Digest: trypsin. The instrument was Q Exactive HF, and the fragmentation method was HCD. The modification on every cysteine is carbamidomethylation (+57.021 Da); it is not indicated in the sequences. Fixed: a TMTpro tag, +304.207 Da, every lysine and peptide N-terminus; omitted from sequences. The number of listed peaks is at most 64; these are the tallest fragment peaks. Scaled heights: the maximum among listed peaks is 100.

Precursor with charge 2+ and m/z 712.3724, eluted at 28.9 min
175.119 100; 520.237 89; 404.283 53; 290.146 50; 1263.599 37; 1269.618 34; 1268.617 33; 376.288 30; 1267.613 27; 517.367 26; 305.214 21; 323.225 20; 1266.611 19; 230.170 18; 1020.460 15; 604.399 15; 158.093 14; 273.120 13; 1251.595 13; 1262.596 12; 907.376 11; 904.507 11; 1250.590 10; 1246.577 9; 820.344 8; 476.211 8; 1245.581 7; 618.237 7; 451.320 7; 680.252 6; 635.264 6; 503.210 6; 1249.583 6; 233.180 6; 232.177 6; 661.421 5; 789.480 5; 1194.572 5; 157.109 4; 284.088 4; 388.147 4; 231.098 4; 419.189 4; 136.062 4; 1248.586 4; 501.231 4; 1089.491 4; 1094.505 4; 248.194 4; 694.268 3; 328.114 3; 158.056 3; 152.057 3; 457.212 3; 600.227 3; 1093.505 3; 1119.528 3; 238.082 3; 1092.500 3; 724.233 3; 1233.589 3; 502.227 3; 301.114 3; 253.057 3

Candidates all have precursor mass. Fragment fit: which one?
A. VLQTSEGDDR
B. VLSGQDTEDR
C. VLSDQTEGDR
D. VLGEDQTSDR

Answer: B, VLSGQDTEDR. In terms of matched b and y ions, the counts are 6 for A, 14 for B, 9 for C and 6 for D.

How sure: 0.99
Peak assignments: y_1 = 175.12 | y_2 = 290.15 | y_3 = 419.19 | y_4 = 520.24 | y_5 = 635.26 | y_7 = 820.34 | y_8 = 907.38 | y_9 = 1020.46 | b_1 = 404.28 | b_2 = 517.37 | b_3 = 604.40 | b_4 = 661.42 | b_5 = 789.48 | b_6 = 904.51 | y_1-H2O = 157.11 | y_1-NH3 = 158.09 | y_2-NH3 = 273.12 | y_4-H2O = 502.23 | y_4-NH3 = 503.21 | y_5-NH3 = 618.24 | a_1 = 376.29 | internal TE = 231.10 | internal GQD = 301.11 | internal SGQD = 388.15 | cleaved tag = 305.21